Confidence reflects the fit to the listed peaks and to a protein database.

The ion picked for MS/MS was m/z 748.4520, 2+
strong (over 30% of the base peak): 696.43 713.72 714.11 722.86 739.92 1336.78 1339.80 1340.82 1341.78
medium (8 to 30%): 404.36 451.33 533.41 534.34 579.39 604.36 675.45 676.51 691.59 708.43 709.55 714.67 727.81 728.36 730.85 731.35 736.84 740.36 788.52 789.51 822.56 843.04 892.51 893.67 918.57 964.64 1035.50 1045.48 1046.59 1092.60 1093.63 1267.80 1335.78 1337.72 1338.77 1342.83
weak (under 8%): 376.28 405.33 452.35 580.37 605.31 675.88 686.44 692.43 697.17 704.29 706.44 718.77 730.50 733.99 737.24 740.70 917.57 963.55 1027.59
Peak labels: 451.33 y1 +K(+304.21), 579.39 y2 +Q, 708.43 y3 +E, 892.51 y5 +AL, 963.55 y6 +A, 1092.60 y7 +E, 404.36 b1 +(+304.21)-V, 533.41 b2 +E, 604.36 b3 +A, 675.45 b4 +A, 788.52 b5 +L, 917.57 b6 +E, 1045.48 b7 +Q, 1027.59 b7-H2O, 376.28 a1, 739.92 precursor-H2O(2+), 405.33 b1 13C, 605.31 b3 13C
Best candidate: (+304.21)-VEAALEQK(+304.21)
How sure: strong, 90%
Chemical formula: C54[13C]14H116N12[15N]4O20
Theoretical neutral mass: 1494.8903 Da
Cleavages seen: 7 of 7
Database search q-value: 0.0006
Source protein: Adenylosuccinate synthetase (purA, A0A291QCP7)
Location: 160-167
Organism: Streptomyces formicae
Measured neutral mass: 1494.889 Da
Stretches of unproven order: none

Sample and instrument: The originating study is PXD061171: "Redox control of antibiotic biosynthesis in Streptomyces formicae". The material is from Streptomyces formicae. Conditions of this sample: material: whole-cell biomass; medium: SFM agar; time: 5 days growth. Protein cleavage by trypsin. Acquisition: CID on Orbitrap Eclipse. MS2 resolution: low (0.5 m/z tolerance).